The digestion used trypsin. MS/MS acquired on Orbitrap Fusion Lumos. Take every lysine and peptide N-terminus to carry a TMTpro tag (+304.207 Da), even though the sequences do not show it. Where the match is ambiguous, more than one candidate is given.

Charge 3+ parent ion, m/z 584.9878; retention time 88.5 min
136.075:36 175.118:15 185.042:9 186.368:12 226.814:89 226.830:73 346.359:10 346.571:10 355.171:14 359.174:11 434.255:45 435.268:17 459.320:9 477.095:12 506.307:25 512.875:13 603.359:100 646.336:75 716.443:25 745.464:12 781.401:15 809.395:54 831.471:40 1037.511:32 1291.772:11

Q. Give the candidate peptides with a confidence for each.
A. EPDYLDIPAFLR
Confidence in the match: high, 99%

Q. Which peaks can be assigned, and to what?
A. immonium Y = 136.075 | y1 = 175.118 | b1 = 434.255 | y3 = 435.268 | y4 = 506.307 | y5 = 603.359 | b3 = 646.336 | y6 = 716.443 | a4 = 781.401 | b4 = 809.395 | y7 = 831.471 | b6 = 1037.511

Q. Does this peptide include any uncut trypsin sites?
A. Count: 0.